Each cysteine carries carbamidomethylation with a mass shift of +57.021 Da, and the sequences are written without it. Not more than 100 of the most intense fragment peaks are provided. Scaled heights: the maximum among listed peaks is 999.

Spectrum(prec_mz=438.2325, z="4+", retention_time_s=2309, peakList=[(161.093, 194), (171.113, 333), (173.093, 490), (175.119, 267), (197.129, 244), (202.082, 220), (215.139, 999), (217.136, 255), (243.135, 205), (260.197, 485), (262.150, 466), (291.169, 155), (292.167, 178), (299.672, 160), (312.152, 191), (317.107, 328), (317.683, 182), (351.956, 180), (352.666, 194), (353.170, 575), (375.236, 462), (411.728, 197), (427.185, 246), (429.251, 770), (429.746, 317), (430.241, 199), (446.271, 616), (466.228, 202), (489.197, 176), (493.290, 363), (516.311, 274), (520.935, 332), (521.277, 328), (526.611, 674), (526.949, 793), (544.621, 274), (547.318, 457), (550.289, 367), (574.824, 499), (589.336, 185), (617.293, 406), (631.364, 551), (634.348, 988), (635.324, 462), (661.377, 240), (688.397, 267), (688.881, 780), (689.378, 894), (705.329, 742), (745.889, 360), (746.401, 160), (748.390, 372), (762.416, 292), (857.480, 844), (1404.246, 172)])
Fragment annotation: 689.38 = y12++ iso1, 857.48 = y8+, 526.95 = y14+++ iso1, 688.88 = y12++, 429.25 = y8++, 526.61 = y14+++, 631.36 = y11++, 574.82 = y10++, 173.09 = b2+, 550.29 = y15+++, 493.29 = y9++, 745.89 = y13++, 317.11 = internal SND, 489.20 = b5+, 291.17 = y3+
Rank 1: TASNDLYKPLRAEGSK
Reliability: 0.99
Next best: none found
Molecular formula: C75H124N22O26
Theoretical neutral mass: 1748.9057 Da
Mass error: -2.7 ppm
Bond coverage: 9 of 15
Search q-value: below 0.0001
Neutral mass: 1748.901 Da
Stretches of unproven order: P9-E13, G14-K16

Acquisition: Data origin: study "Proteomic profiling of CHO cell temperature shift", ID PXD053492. The sample comes from Cricetulus griseus. Recorded for this sample: strain: CHO-K1 (monoclonal antibody producing); material: cells; medium: SFM-II; treatment: 37 °C (no shift). Protease: trypsin. Mass spectrometer Orbitrap Eclipse, fragmentation HCD.